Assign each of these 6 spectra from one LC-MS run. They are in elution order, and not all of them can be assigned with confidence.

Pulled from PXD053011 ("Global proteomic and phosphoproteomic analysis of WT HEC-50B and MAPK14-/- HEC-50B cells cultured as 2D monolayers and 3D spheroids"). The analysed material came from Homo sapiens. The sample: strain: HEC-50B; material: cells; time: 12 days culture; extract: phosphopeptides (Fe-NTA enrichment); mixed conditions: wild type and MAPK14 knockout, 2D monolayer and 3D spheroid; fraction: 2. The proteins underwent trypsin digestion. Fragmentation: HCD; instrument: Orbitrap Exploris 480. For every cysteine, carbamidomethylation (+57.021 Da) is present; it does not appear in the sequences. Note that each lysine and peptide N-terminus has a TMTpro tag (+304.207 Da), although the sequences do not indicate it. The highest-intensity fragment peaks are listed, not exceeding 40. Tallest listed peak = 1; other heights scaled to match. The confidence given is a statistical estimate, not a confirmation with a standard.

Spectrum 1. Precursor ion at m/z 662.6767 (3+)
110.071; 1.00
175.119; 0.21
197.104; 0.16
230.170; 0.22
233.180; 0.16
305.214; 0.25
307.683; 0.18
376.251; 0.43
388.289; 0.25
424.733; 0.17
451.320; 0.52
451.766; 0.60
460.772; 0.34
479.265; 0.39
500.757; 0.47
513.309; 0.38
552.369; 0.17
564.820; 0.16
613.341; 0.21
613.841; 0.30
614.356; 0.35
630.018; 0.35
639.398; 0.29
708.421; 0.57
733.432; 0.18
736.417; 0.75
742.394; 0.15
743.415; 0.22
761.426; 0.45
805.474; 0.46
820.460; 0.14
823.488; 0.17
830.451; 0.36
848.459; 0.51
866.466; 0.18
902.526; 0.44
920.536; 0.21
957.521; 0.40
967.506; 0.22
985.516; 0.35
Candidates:
1. AHTFSHPPS[Phospho]STK at M+1	90%
2. AHTFSHPPSS[Phospho]TK at M+1	5%
The site of the modification is ambiguous.
Order not fixed by the main ion series: P7-S9
Peaks accounted for (top candidate): y1 at 451.320 | y2 at 552.369 | y3 at 639.398 | y6^2 at 500.757 | b1 at 376.251 | b2 at 513.309 | b3 at 614.356 | b3^2 at 307.683 | b4 at 761.426 | b5 at 848.459 | b5^2 at 424.733 | b6 at 985.516 | y4-98 at 708.421 | y5-98 at 805.474 | y6-98 at 902.526 | y6-98^2 at 451.766 | b4-18 at 743.415 | b5-18 at 830.451 | b6-18 at 967.506 | a4 at 733.432 | a5 at 820.460 | a6 at 957.521 | H immonium at 110.071 | whole tag at 305.214

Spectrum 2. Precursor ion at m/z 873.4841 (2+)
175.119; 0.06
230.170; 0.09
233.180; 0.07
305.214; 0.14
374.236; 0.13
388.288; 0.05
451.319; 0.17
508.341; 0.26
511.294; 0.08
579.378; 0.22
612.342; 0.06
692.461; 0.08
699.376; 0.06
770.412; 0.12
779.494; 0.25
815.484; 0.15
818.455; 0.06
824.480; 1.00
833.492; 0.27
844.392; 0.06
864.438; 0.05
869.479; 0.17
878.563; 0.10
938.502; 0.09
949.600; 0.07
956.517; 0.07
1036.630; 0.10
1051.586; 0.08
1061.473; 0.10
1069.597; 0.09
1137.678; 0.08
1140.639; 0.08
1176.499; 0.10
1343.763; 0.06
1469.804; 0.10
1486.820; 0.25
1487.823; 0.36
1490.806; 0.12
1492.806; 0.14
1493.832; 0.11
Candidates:
1. S[Phospho]HTSAVSIAGK	90%
Mass error: +9.5 ppm
Order not fixed by the main ion series: S1-H2
Peaks accounted for: y1 at 451.319 | y2 at 508.341 | y3 at 579.378 | y4 at 692.461 | y5 at 779.494 | y6 at 878.563 | y7 at 949.600 | y8 at 1036.630 | y9 at 1137.678 | b2-98 at 511.294 | b3-98 at 612.342 | b4-98 at 699.376 | b5-98 at 770.412 | b6-98 at 869.479 | b7-98 at 956.517 | b8-98 at 1069.597 | b9-98 at 1140.639 | precursor-98^2 at 824.480 | whole tag at 305.214

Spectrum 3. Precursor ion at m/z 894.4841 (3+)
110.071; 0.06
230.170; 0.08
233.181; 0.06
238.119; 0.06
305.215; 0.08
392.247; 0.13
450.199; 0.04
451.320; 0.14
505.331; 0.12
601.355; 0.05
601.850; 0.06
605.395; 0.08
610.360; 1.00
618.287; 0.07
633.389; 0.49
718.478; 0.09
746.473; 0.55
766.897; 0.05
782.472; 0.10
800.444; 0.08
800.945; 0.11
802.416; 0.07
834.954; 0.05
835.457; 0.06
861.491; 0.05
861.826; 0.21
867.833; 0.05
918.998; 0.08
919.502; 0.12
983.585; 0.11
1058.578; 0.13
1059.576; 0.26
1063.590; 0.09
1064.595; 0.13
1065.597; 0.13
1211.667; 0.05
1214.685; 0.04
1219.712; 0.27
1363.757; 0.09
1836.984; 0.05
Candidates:
1. SLQLPAS[Phospho]PAPDPSPRPAYK at M+1	99%
Order not fixed by the main ion series: P5-S7, P8-D11, P12-R15, P16-Y18
Peaks accounted for: y1 at 451.320 | y4 at 782.472 | y8 at 1219.712 | y8^2 at 610.360 | y12^2 at 800.444 | b1 at 392.247 | b2 at 505.331 | b3 at 633.389 | b4 at 746.473 | y8-18^2 at 601.355 | y8-17^2 at 601.850 | y13-98^2 at 834.954 | y15-98 at 1836.984 | y15-98^2 at 918.998 | b7-98 at 983.585 | b11-98 at 1363.757 | a3 at 605.395 | a4 at 718.478 | precursor-98^3 at 861.491 | whole tag at 305.215 | y12^2 isotope at 800.945 | y13-98^2 isotope at 835.457 | precursor-98^3 isotope at 861.826 | y15-98^2 isotope at 919.502

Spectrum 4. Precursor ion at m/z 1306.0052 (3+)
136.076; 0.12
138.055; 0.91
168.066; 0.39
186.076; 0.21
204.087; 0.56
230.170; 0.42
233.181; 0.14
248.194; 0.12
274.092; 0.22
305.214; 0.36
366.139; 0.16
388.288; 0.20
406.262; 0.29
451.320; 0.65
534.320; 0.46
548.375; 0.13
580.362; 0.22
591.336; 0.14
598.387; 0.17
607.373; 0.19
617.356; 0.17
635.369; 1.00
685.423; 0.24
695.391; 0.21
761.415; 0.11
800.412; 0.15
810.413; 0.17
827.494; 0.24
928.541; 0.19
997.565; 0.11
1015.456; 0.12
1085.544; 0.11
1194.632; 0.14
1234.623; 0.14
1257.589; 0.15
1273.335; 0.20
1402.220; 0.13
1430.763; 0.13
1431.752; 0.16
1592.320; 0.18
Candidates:
1. TQTPPVS[Phospho]PAPQPTEERLPSSPVYEDAASFK at M+1	75%
2. TQTPPVSPAPQPTEERLPSS[Phospho]PVYEDAASFK at M+1	10%
The site of the modification is ambiguous.
Peaks accounted for (top candidate): y1 at 451.320 | y2 at 598.387 | y3 at 685.423 | y5 at 827.494 | y8 at 1234.623 | b1 at 406.262 | b2 at 534.320 | b3 at 635.369 | b6 at 928.541 | y23-17^2 at 1402.220 | b3-18 at 617.356 | b7-98 at 997.565 | a3 at 607.373 | Y immonium at 136.076 | whole tag at 305.214

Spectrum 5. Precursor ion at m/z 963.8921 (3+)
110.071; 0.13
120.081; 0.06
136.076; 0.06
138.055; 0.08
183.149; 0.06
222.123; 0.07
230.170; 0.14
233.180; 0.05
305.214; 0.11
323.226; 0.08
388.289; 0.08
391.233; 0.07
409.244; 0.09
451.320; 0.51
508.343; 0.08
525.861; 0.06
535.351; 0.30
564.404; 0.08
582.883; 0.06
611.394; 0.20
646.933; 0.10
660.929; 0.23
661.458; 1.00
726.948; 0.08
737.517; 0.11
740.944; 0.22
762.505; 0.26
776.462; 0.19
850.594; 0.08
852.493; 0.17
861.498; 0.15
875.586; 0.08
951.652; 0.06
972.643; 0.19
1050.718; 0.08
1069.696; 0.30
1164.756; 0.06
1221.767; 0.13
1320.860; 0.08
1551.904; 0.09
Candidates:
1. KLTVNGVCAST[Phospho]PPLTPIK at M+1	80%
2. KLTVNGVCAS[Phospho]TPPLTPIK at M+1	15%
The site of the modification is ambiguous.
Peaks accounted for (top candidate): y1 at 451.320 | y2 at 564.404 | y3 at 661.458 | y4 at 762.505 | y5 at 875.586 | y6 at 972.643 | y7 at 1069.696 | y7^2 at 535.351 | b1 at 737.517 | b2 at 850.594 | b3 at 951.652 | b4 at 1050.718 | b4^2 at 525.861 | b5 at 1164.756 | b5^2 at 582.883 | b6^2 at 611.394 | b7 at 1320.860 | b7^2 at 660.929 | b8^2 at 740.944 | b9 at 1551.904 | b9^2 at 776.462 | b11-98^2 at 861.498 | internal PPLT at 409.244 | whole tag at 305.214

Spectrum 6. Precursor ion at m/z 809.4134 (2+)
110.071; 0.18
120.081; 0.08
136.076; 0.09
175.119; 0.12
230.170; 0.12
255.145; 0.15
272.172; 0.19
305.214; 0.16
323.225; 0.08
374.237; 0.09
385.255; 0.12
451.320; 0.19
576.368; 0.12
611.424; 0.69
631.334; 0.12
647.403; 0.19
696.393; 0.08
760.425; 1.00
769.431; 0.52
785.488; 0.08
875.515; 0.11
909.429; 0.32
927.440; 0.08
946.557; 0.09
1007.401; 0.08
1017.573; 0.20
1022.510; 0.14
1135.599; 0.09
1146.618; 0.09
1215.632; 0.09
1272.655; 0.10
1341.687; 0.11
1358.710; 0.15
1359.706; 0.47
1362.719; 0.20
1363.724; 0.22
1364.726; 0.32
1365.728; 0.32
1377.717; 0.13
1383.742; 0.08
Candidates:
1. S[Phospho]EGAYDIILPR	99%
Mass error: -0.8 ppm
Order not fixed by the main ion series: G3-D6
Peaks accounted for: y1 at 175.119 | y2 at 272.172 | y3 at 385.255 | y5 at 611.424 | y9 at 1017.573 | y10 at 1146.618 | b6 at 1007.401 | y2-17 at 255.145 | b4-98 at 631.334 | b6-98 at 909.429 | b7-98 at 1022.510 | b8-98 at 1135.599 | precursor-98^2 at 760.425 | Y immonium at 136.076 | whole tag at 305.214